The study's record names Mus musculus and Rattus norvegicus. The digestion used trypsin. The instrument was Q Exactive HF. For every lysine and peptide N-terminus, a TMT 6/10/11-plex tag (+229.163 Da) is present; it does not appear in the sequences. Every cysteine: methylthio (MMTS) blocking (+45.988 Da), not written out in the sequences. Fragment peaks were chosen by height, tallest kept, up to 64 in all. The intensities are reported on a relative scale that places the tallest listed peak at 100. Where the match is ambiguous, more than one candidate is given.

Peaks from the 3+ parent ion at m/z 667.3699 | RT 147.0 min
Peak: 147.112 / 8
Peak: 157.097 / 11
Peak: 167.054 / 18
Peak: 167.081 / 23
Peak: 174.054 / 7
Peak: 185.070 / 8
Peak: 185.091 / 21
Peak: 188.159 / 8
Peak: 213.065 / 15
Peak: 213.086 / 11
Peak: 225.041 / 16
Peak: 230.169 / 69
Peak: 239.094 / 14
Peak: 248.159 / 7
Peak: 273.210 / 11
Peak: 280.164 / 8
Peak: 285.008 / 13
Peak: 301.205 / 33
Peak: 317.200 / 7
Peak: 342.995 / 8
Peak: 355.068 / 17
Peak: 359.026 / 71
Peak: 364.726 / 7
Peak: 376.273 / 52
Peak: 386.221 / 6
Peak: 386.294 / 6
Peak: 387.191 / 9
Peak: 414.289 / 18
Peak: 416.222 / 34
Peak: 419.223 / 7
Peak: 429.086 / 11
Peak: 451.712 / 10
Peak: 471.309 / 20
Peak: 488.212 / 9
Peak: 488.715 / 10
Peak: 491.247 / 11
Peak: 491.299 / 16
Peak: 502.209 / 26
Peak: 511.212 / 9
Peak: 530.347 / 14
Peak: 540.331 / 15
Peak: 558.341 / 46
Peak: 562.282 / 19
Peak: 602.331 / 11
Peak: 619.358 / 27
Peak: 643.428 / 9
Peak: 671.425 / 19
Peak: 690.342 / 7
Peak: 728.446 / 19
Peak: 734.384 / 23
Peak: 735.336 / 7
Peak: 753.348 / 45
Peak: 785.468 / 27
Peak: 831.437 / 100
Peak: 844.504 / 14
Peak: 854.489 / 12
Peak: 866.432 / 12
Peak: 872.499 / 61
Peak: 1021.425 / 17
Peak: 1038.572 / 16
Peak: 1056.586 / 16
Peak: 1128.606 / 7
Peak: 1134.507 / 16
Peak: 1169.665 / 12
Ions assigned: y1 at 376.273, y2 at 491.299, y3 at 619.358, y4 at 734.384, y5 at 831.437, y5^2+ at 416.222, y8 at 1128.606, b1 at 301.205, b2 at 414.289, b3 at 471.309, b4 at 558.341, b5 at 671.425, b6 at 728.446, b7 at 785.468, b8 at 872.499, b10 at 1056.586, b11 at 1169.665, y3-NH3 at 602.331, b4-H2O at 540.331, b8-H2O at 854.489, b10-H2O at 1038.572, a1 at 273.210, a2 at 386.294, a4 at 530.347, a5 at 643.428, a8 at 844.504, int. SP-CO at 157.097, int. SP-H2O at 167.081, int. SP at 185.091, int. PD at 213.086, cleaved tag at 230.169
Top candidate: ALGSLGGSPSLPDQDK
Reliability: very high
Other candidates: none close
Molecular formula: C81[13C]8H148N20[15N]2O29 | Calculated monoisotopic mass: 1999.0992 Da | Protein: A-kinase anchor protein 12 (Akap12, Q5QD51) | Organism: Rattus norvegicus